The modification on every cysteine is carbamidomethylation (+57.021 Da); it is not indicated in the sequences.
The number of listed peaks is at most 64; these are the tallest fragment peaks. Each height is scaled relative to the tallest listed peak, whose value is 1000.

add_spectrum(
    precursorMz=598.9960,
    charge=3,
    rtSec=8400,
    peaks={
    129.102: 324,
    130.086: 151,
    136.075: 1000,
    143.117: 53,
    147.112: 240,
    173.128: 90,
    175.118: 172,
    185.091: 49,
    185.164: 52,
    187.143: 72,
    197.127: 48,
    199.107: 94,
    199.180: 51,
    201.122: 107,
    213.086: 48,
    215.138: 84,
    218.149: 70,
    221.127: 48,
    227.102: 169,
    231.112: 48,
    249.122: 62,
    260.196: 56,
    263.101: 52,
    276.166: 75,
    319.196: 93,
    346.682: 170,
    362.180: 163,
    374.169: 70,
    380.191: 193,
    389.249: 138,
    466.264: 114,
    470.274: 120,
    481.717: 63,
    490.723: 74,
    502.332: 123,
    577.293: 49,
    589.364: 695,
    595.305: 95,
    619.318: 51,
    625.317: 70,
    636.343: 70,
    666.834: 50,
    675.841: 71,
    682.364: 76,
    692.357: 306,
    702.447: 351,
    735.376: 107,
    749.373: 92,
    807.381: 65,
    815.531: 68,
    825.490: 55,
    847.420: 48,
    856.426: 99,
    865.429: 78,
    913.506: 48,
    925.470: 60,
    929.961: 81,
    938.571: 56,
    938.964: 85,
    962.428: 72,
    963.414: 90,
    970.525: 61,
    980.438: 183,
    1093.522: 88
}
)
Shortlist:
  QLHSAVNDDLLSILTR (confidence 99%)
Molecular formula: C77H131N23O26
Calculated mass: 1793.9636 Da
Precursor mass error: +1.5 ppm
Intensity explained: 32%
Bonds covered: 8 of 15
From protein: Caspase-8 (casp8, A0A671TXT9)
Taxon: Sparus aurata
Measured neutral mass: 1793.966 Da
Residues the ladder does not order: Q1-V6, N7-D9
Fragment annotation:
y1	175.118
y2	276.166
b3-NH3	362.180
y3	389.249
b9-H2O^2	481.717
b9^2	490.723
y4	502.332
y5	589.364
b6-NH3	619.318
b6	636.343
y6	702.447
y7	815.531
b9-H2O	962.428
b9-NH3	963.414
b9	980.438
b10	1093.522

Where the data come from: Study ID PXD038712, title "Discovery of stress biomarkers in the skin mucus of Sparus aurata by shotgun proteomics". Sample: Sparus aurata. Sample details: material: skin mucus; treatment: hypoxia. The peptides result from digestion with trypsin. Spectra from Q Exactive.